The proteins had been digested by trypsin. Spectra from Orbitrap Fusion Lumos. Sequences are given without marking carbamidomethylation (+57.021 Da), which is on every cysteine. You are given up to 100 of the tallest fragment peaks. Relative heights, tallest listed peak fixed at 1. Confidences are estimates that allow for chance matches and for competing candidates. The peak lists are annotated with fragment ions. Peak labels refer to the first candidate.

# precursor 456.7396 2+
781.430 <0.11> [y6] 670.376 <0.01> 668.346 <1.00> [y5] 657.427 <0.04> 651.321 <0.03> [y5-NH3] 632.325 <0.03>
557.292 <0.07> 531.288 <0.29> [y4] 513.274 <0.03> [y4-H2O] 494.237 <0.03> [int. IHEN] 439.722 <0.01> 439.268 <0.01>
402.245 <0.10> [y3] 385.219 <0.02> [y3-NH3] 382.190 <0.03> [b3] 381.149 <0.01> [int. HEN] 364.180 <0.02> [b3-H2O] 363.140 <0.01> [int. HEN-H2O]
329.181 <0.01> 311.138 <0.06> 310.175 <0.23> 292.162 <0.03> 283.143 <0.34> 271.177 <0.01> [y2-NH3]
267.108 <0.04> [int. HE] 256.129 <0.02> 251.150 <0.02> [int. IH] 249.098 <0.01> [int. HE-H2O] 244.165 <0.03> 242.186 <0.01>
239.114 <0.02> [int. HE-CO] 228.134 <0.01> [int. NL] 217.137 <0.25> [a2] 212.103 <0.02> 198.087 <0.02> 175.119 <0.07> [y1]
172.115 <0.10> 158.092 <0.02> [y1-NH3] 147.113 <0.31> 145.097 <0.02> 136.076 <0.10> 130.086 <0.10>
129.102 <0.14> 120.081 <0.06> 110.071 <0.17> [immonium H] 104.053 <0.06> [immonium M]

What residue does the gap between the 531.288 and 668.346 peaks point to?
The peaks are 137.058 apart, matching histidine (H) with residue mass 137.059.

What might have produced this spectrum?
MIHENLR
Confidence: 0.99
Other possibilities: none found

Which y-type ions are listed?
y1, y3, y4, y5 and y6.

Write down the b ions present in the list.
b3.